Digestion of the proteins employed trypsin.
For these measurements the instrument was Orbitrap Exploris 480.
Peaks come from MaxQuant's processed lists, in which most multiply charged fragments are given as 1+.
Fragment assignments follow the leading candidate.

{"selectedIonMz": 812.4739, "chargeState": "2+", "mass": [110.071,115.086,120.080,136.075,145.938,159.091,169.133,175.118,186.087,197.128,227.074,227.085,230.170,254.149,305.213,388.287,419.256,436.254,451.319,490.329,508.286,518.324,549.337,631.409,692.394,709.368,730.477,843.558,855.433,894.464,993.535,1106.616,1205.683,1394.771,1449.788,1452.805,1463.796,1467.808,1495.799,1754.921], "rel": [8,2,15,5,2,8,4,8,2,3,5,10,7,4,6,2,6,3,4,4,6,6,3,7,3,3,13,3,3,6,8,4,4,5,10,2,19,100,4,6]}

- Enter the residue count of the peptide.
  Peptide length = 12 residues.

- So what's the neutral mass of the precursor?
  It comes to 1622.933 Da, via (m/z − 1.00728) × 2.

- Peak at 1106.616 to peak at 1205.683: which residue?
  A gap of 99.067 fits valine (V), residue mass 99.068.

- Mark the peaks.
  [(120.080, "imm F"), (175.118, "y1"), (305.213, "tag ion"), (419.256, "b1"), (490.329, "a2"), (508.286, "y4"), (518.324, "b2"), (631.409, "b3"), (730.477, "b4"), (843.558, "b5"), (894.464, "y8"), (993.535, "y9"), (1106.616, "y10"), (1205.683, "y11")]

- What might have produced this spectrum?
  * [+304.2071]-NVLVIGSEVFSR, near certain

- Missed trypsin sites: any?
  No missed sites.

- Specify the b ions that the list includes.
  b1, b2, b3, b4 and b5.

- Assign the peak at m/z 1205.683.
  The ion at m/z 1205.683 is y11, corresponding to the last 11 residues (VLVIGSEVFSR), charge 1+.

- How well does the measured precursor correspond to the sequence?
  theoretical_mz=812.4731; error=+1.0 ppm.